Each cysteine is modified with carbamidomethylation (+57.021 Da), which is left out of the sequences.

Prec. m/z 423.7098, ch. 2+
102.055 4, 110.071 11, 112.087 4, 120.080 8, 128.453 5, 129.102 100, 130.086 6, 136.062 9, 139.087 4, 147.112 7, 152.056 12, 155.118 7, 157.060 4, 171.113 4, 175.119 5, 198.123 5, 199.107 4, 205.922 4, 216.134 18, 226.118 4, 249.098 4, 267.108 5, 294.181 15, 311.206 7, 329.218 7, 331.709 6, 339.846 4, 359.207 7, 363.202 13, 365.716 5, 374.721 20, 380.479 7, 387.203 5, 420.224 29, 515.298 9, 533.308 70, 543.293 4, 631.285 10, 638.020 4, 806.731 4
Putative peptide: KSGIFS[+79.9663]K
How sure: 70%
Not ruled out: KSIGFS[+79.9663]K (25%)
The order of two neighbouring residues is in doubt.
Fragment assignments, taking the likeliest candidate: 147.112 [y(1)]; 631.285 [y(5)]; 216.134 [b(2)]; 533.308 [b(5)]; 129.102 [y(1)-H2O]; 130.086 [y(1)-NH3]; 363.202 [y(3)-H3PO4]; 198.123 [b(2)-H2O]; 199.107 [b(2)-NH3]; 515.298 [b(5)-H2O]; 374.721 [precursor-H3PO4++]; 120.080 [immonium F]

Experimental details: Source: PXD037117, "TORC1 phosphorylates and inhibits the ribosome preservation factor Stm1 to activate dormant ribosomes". Organisms in this study: Saccharomyces cerevisiae and Homo sapiens. Conditions of this sample: extract: phosphopeptides (Fe(III)-IMAC enrichment). Source instrument: Orbitrap Fusion Lumos.